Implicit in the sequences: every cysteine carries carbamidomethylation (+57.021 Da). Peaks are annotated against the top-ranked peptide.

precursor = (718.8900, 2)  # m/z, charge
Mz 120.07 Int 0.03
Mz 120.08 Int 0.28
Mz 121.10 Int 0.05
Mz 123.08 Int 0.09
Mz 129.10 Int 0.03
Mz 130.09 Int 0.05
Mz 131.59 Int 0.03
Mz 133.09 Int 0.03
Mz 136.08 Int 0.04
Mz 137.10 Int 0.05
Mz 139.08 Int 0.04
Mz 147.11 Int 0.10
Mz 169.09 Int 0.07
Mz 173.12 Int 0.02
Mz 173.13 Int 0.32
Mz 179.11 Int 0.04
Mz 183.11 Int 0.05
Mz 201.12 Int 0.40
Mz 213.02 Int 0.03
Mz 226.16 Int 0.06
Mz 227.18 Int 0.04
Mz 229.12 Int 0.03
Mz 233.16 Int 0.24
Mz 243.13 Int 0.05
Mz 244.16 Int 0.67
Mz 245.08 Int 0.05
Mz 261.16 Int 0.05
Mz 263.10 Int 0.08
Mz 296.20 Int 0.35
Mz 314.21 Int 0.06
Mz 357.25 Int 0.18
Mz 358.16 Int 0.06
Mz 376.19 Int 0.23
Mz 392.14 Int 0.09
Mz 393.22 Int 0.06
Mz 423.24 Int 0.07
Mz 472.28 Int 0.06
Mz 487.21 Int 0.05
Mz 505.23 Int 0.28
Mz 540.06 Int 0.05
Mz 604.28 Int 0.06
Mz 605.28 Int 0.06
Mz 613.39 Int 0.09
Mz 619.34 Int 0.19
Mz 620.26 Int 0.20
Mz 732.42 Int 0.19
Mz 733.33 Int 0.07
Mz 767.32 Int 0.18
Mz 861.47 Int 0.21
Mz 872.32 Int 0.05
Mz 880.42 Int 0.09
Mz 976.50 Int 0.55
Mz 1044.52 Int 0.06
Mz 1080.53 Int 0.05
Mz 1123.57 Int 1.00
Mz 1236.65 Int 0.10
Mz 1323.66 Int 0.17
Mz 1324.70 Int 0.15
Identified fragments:
147.11 y1
244.16 y2
357.25 y3
472.28 y4
619.34 y5
732.42 y6
861.47 y7
976.50 y8
1123.57 y9
1236.65 y10
201.12 b2
314.21 b3
1080.53 b9
129.10 y1-H2O
130.09 y1-NH3
226.16 y2-H2O
183.11 b2-H2O
296.20 b3-H2O
173.13 a2
229.12 int DI
233.16 int IF-CO
243.13 int Q(+0.98)L
245.08 int DQ(+0.98)
261.16 int IF
263.10 int FD
358.16 int DQ(+0.98)L
376.19 int IFD
392.14 int FDQ(+0.98)
505.23 int IFDQ(+0.98)
120.08 imm. F
Proposed peptide: LSIFDQ(+0.98)LFDIPK - 99%
PTMs: deamidation on Q6
Share of listed intensity explained: 76%
Bonds covered: 10 of 11
Organism: Homo sapiens
Order taken from the database: L1-S2

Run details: The sample analysed here came from Homo sapiens. Sample details: run type: fraction series; strain: HEK293; material: cells; fraction: 06. The spectra were recorded with HCD fragmentation.